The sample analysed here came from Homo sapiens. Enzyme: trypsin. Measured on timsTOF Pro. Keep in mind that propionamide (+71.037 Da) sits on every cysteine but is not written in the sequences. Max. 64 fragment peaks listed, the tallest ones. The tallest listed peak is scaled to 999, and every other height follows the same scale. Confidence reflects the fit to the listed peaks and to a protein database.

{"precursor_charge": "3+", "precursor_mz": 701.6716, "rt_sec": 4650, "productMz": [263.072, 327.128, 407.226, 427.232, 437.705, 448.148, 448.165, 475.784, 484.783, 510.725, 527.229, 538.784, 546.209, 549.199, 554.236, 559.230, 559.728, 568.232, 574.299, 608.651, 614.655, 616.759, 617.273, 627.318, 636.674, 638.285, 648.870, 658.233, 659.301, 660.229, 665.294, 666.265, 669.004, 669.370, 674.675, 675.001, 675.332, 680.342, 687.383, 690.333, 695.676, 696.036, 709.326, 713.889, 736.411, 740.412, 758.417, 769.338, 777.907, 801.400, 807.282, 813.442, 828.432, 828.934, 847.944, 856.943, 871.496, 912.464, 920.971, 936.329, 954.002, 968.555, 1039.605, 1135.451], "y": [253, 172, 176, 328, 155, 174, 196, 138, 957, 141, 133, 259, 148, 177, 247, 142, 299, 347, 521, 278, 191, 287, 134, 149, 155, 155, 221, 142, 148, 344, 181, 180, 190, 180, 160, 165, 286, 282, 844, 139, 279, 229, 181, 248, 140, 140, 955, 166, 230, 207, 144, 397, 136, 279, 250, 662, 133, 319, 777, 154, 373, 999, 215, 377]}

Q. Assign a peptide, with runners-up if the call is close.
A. DM[+15.9949]QGTEEEKAPLALFGHTL (near certain)

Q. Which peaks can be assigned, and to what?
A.
  968.555 y9
  484.783 y9^2
  758.417 y7
  687.383 y6
  920.971 y17^2
  856.943 y16^2
  574.299 y5
  1135.451 b10
  568.232 b10^2
  660.229 b6-18
  427.232 y4
  912.464 y17-17^2
  559.728 b10-17^2
  616.759 b11^2
  680.342 precursor-64^3
  695.676 precursor-18^3
  263.072 b2
  847.944 y16-18^2
  777.907 y14^2
  648.870 y12^2
  1039.605 y10
  669.370 y6-18
  549.199 b5
  448.148 b4
  327.128 b3-64
  936.329 b8
  807.282 b7
  559.230 b10-18^2
  740.412 y7-18
  475.784 y9-18^2
  828.432 y15^2
  871.496 y8

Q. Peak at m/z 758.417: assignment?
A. m/z 758.417 is identified as y7, representing the last 7 residues (ALFGHTL), charge 1+.

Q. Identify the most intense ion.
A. m/z 968.555 = y9; the last 9 residues (PLALFGHTL), charge 1+.